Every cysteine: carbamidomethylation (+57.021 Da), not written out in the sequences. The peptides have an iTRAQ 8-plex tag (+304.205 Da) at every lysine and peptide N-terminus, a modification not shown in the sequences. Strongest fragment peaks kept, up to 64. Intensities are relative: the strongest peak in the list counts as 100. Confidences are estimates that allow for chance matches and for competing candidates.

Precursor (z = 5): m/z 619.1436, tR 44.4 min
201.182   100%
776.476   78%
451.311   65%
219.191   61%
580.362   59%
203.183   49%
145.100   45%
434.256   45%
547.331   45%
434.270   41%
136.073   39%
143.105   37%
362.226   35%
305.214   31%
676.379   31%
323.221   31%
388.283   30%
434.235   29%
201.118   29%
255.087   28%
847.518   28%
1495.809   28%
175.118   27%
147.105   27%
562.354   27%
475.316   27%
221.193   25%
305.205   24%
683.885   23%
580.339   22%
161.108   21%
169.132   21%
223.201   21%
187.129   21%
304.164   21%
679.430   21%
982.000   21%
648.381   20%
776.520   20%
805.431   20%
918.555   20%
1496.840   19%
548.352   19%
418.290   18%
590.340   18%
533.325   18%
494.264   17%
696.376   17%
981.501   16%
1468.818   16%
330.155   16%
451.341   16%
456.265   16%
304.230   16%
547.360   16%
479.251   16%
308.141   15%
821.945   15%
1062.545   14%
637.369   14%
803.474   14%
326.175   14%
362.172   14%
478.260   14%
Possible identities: {"ELEEKEEFFDGVIAAPVEK": "confident, 99%"}
Theoretical neutral mass: 3090.6893 Da
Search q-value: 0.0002
Measured neutral mass: 3090.682 Da
Residues the ladder does not order: K5-E6, F9-G11, V12-I13
Fragment ions:
y4 776.476
y1 451.311
y2 580.362
b1 434.256
b2 547.331
whole tag 305.214
b3 676.379
y5 847.518
b7 1495.809
y2-H2O 562.354
b6++ 683.885
y3 679.430
b11++ isotope 982.000
a3 648.381
b4 805.431
y6 918.555
b11++ 981.501
b8++ 821.945

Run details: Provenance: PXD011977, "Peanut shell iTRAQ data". The sample was sourced from Arachis hypogaea. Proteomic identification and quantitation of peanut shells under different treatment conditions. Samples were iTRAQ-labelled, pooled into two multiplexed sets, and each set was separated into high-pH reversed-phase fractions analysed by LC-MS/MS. Peptides were produced with trypsin as the protease. The instrument in this experiment was TripleTOF 5600.